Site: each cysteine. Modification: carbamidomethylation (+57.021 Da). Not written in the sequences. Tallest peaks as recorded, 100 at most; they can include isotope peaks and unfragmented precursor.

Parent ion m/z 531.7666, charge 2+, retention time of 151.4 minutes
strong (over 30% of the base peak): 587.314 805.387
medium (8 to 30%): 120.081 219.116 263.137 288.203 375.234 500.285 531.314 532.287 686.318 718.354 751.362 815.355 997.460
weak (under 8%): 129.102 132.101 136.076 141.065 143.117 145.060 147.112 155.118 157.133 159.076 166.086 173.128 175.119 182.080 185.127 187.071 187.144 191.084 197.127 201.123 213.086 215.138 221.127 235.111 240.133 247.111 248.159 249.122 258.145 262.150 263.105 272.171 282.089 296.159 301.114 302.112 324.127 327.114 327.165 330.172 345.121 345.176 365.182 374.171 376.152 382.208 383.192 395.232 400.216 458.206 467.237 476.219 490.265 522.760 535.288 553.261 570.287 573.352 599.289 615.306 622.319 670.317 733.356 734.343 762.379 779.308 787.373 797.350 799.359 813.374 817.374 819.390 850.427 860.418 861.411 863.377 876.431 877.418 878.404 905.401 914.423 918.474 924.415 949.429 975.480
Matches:
1) SGLSMPDLSR: 0.99
Modifications: none
Formula: C43H75N13O16S
Calculated monoisotopic mass: 1061.5175 Da
Error: +1.0 ppm
Cleavages seen: 9 of 9
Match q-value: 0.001
Protein's organism: Schaalia odontolytica
Measured neutral mass: 1061.519 Da
Matched peaks:
| m/z | ion |
|---|---|
| 145.060 | b2 |
| 173.128 | internal-LS-CO |
| 175.119 | y1 |
| 201.123 | internal-LS |
| 213.086 | internal-PD |
| 240.133 | b3-H2O |
| 258.145 | b3 |
| 262.150 | y2 |
| 327.165 | b4-H2O |
| 345.176 | b4 |
| 375.234 | y3 |
| 458.206 | b5-H2O |
| 476.219 | b5 |
| 490.265 | y4 |
| 522.760 | p-H2O 2+ |
| 570.287 | y5-NH3 |
| 587.314 | y5 |
| 718.354 | y6 |
| 787.373 | y7-H2O |
| 805.387 | y7 |
| 918.474 | y8 |
| 975.480 | y9 |

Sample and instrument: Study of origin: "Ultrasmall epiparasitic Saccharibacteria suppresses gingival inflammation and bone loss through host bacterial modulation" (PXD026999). The origin of the sample is Schaalia odontolytica. Proteolysis: trypsin. Measured on Orbitrap Fusion.